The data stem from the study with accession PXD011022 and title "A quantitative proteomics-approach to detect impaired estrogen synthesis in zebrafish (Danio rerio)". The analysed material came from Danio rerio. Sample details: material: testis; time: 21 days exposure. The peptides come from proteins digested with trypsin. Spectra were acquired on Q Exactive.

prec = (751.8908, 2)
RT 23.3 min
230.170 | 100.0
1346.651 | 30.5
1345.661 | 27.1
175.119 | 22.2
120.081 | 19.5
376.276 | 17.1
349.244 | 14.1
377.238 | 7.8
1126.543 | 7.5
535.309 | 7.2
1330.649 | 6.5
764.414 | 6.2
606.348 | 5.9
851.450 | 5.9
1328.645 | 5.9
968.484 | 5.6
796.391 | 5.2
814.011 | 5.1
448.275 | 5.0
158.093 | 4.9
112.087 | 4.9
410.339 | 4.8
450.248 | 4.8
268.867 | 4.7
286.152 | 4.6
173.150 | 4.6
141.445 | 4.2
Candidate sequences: {"[TMT6plex]-FASATGSTTFAGR": 0.99}
Chemical formula: C63[13C]4H104N17[15N]O21
Calculated monoisotopic mass: 1501.7728 Da
Intensity explained: 69%
Bond coverage: 9 of 12
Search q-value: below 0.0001
Taxon: Danio rerio
Residues the ladder does not order: F10-G12
Fragment assignments:
230.170 | 100.0 intact tag
1346.651 | 30.5 unassigned
1345.661 | 27.1 unassigned
175.119 | 22.2 y1
120.081 | 19.5 F immonium
376.276 | 17.1 unassigned
349.244 | 14.1 a1
377.238 | 7.8 b1
1126.543 | 7.5 y12
535.309 | 7.2 b3
1330.649 | 6.5 unassigned
764.414 | 6.2 b6
606.348 | 5.9 b4
851.450 | 5.9 b7
1328.645 | 5.9 b12
968.484 | 5.6 y10
796.391 | 5.2 y8
814.011 | 5.1 unassigned
448.275 | 5.0 b2
158.093 | 4.9 y1-NH3
112.087 | 4.9 R-NH3 immonium
410.339 | 4.8 unassigned
450.248 | 4.8 y4
268.867 | 4.7 unassigned
286.152 | 4.6 y3-NH3
173.150 | 4.6 unassigned
141.445 | 4.2 unassigned